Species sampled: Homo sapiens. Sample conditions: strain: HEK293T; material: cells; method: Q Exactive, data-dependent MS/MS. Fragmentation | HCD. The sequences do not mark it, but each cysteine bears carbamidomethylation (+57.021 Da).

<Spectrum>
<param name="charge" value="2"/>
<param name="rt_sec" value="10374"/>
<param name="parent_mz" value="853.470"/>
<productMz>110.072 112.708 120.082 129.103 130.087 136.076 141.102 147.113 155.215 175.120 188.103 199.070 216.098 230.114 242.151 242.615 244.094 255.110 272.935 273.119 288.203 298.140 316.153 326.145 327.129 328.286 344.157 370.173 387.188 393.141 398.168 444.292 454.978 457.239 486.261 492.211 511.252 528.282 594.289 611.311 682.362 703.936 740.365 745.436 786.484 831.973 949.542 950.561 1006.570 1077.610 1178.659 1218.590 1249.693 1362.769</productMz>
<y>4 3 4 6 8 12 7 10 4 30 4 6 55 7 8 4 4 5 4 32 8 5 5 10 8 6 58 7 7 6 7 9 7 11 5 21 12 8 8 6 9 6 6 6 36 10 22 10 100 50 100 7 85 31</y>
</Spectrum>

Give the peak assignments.
175.120 is y1, 288.203 is y2, 444.292 is y4, 786.484 is y8, 949.542 is y9, 1006.570 is y10, 1077.610 is y11, 1178.659 is y12, 1249.693 is y13, 1362.769 is y14, 216.098 is b2, 273.119 is b3, 344.157 is b4, 457.239 is b5, 528.282 is b6, 199.070 is b2-NH3, 255.110 is b3-H2O, 326.145 is b4-H2O, 327.129 is b4-NH3, 511.252 is b6-NH3, 611.311 is b7-H2O, 740.365 is b9-NH3, 188.103 is a2, 230.114 is int(TGA), 242.151 is int(GAL), 136.076 is immonium Y

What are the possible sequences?
1) NTGALATAGYGTALGVIR	high

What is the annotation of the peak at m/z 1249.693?
The signal at m/z 1249.693 is annotated y13: the last 13 residues (ATAGYGTALGVIR), charge 1+.